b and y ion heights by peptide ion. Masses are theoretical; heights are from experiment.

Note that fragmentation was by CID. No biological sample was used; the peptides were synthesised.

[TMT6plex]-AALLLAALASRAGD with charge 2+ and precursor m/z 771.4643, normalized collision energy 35
301.2073   260 [b1+]
345.1825   10 [y7++]
372.2444   430 [b2+]
416.2196   20 [y9++]
418.2045   60 [y4+]
485.3285   699 [b3+]
505.2365   150 [y5+]
576.2736   240 [y6+]
598.4125   999 [b4+]
640.9162   669 [b11++]
676.4348   330 [b12++]
689.3577   280 [y7+]
704.9455   509 [b13++]
711.4966   739 [b5+]
760.3948   270 [y8+]
782.5338   410 [b6+]
831.4319   779 [y9+]
853.5709   569 [b7+]
944.5160   819 [y10+]
966.6549   260 [b8+]
1037.6920   150 [b9+]
1057.6000   629 [y11+]
1124.7241   50 [b10+]
1170.6841   350 [y12+]
1241.7212   360 [y13+]
1280.8252   10 [b11+]

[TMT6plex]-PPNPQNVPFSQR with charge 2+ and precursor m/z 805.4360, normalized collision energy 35
303.1775   13 [y2+]
327.2230   25 [b1+]
390.2096   51 [y3+]
536.7803   13 [y9++]
537.2780   13 [y4+]
538.3187   417 [b3+]
634.3307   759 [y5+]
635.3714   190 [b4+]
642.3282   25 [y11++]
733.3992   202 [y6+]
763.4300   139 [b5+]
847.4421   89 [y7+]
877.4730   455 [b6+]
975.5007   76 [y8+]
976.5413   999 [b7+]
1072.5535   746 [y9+]
1073.5941   266 [b8+]
1186.5963   89 [y10+]
1220.6625   126 [b9+]
1283.6492   557 [y11+]
1307.6946   38 [b10+]
1435.7532   164 [b11+]

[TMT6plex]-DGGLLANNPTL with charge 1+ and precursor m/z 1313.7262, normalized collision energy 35
402.2186   10 [b2+]
459.2401   80 [b3+]
572.3242   220 [b4+]
685.4082   310 [b5+]
742.4094   10 [y7+]
756.4453   290 [b6+]
870.4882   350 [b7+]
969.5364   30 [y10+]
984.5312   999 [b8+]
1081.5840   60 [b9+]
1182.6316   160 [b10+]

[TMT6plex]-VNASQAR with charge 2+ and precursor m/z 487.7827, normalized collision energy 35
175.1190   528 [y1+]
231.1270   67 [y4++]
246.1561   90 [y2+]
323.6670   45 [y6++]
329.2386   460 [b1+]
374.2146   67 [y3+]
443.2816   786 [b2+]
461.2467   337 [y4+]
514.3187   528 [b3+]
532.2838   225 [y5+]
601.3507   505 [b4+]
646.3267   999 [y6+]
729.4092   797 [b5+]
800.4464   808 [b6+]

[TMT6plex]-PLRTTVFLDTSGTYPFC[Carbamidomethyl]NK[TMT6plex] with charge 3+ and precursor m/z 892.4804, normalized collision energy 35
376.2757   246 [y1+]
399.2125   49 [y4++]
399.7554   49 [b5++]
440.3070   16 [b2+]
447.7389   279 [y5++]
449.2896   33 [b6++]
490.3187   180 [y2+]
522.8238   98 [b7++]
529.2706   131 [y6++]
579.7944   115 [y7++]
596.4081   33 [b3+]
608.3051   33 [y8++]
636.8793   999 [b9++]
650.3493   328 [y3+]
651.8211   82 [y9++]
687.4031   279 [b10++]
697.4558   98 [b4+]
702.3450   33 [y10++]
730.9192   147 [b11++]
759.8585   360 [y11++]
797.4177   508 [y4+]
798.5035   147 [b5+]
809.9537   442 [b13++]
816.4005   65 [y12++]
894.4705   65 [y5+]
897.5719   65 [b6+]
939.4689   65 [y14++]
940.0118   16 [b15++]
989.9927   213 [y15++]
1013.5460   115 [b16++]
1040.5166   33 [y16++]
1044.6404   82 [b7+]
1057.5338   246 [y6+]
1093.5613   82 [b17++]
1118.5671   16 [y17++]
1150.5828   115 [b18++]
1157.7244   115 [b8+]
1158.5815   82 [y7+]
1215.6029   131 [y8+]
1272.7513   65 [b9+]
1302.6350   65 [y9+]
1373.7991   33 [b10+]
1403.6826   147 [y10+]
1460.8311   33 [b11+]
1517.8525   49 [b12+]
1518.7096   33 [y11+]
1618.9001   65 [b13+]
1781.9635   82 [b14+]

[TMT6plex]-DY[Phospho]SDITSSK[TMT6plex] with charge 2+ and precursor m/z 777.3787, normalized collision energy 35
345.1971   160 [b1+]
376.2757   180 [y1+]
463.3078   200 [y2+]
550.3398   240 [y3+]
588.2268   80 [b2+]
651.3875   410 [y4+]
675.2589   60 [b3+]
764.4716   739 [y5+]
790.2858   999 [b4+]
879.4985   70 [y6+]
903.3699   280 [b5+]
966.5305   100 [y7+]
1004.4175   40 [b6+]
1091.4496   20 [b7+]
1178.4816   30 [b8+]
1209.5602   110 [y8+]

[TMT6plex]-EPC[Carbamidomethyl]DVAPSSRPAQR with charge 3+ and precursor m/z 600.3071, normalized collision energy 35
175.1190   20 [y1+]
314.1879   10 [y5++]
357.7039   20 [y6++]
359.2128   240 [b1+]
401.2199   10 [y7++]
449.7463   110 [y8++]
456.2656   20 [b2+]
471.2674   140 [y4+]
485.2649   50 [y9++]
534.7991   999 [y10++]
592.3126   30 [y11++]
616.2962   30 [b3+]
664.8270   120 [b10++]
672.3279   20 [y12++]
713.3533   20 [b11++]
714.4006   10 [y6+]
720.8542   609 [y13++]
731.3232   819 [b4+]
748.8719   20 [b12++]
812.9012   290 [b13++]
830.3916   80 [b5+]
898.4854   30 [y8+]
901.4287   130 [b6+]

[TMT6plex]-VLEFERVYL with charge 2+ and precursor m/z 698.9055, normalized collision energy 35
295.1652   80 [y2+]
329.2386   320 [b1+]
442.3227   210 [b2+]
502.2923   909 [b6++]
534.7899   10 [y8++]
550.3348   400 [y4+]
551.8265   310 [b7++]
571.3653   619 [b3+]
633.3582   999 [b8++]
679.3774   60 [y5+]
718.4337   250 [b4+]
826.4457   509 [y6+]
847.4763   440 [b5+]
955.4883   300 [y7+]
1003.5774   20 [b6+]
1068.5724   709 [y8+]
1102.6458   40 [b7+]
1265.7091   10 [b8+]

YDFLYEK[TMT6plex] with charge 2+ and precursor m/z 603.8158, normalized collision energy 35
279.0975   60 [b2+]
376.2757   400 [y1+]
426.1660   290 [b3+]
464.7707   90 [y5++]
505.3183   719 [y2+]
522.2842   10 [y6++]
539.2500   300 [b4+]
668.3817   999 [y3+]
702.3134   310 [b5+]
781.4657   190 [y4+]
831.3560   130 [b6+]
928.5341   60 [y5+]

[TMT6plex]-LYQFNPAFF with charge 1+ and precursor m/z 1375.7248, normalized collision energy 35
506.3176   50 [b2+]
634.3762   140 [b3+]
781.4446   180 [b4+]
895.4875   659 [b5+]
992.5403   70 [b6+]
1033.4778   20 [y8+]
1063.5774   270 [b7+]
1210.6458   999 [b8+]

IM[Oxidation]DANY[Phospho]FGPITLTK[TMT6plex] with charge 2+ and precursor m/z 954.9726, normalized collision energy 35
376.1537   480 [b3+]
447.1908   130 [b4+]
477.3234   310 [y2+]
561.2337   60 [b5+]
590.4075   260 [y3+]
674.8594   40 [y9++]
691.4551   699 [y4+]
731.8809   70 [y10++]
804.5392   340 [y5+]
824.9129   120 [y12++]
898.4306   240 [y13++]
901.5920   999 [y6+]
958.6135   130 [y7+]
1008.3533   260 [b8+]
1105.6819   879 [y8+]
1218.4901   240 [b10+]
1319.5377   80 [b11+]
1348.7115   180 [y9+]
1432.6218   90 [b12+]
1462.7544   220 [y10+]
1533.7915   160 [y11+]
1648.8185   80 [y12+]

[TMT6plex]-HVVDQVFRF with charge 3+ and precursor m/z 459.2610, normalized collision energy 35
166.0863   20 [y1+]
233.6524   100 [b2++]
283.1866   280 [b3++]
284.6657   20 [y4++]
322.1874   80 [y2+]
340.7001   509 [b4++]
348.6950   170 [y5++]
367.2291   330 [b1+]
404.7294   999 [b5++]
406.2085   80 [y6++]
466.2975   410 [b2+]
469.2558   589 [y3+]
505.2769   20 [y8++]
527.7978   10 [b7++]
565.3660   220 [b3+]
568.3242   350 [y4+]
605.8483   30 [b8++]
680.3929   130 [b4+]
696.3828   200 [y5+]
808.4515   60 [b5+]
811.4097   350 [y6+]
910.4781   20 [y7+]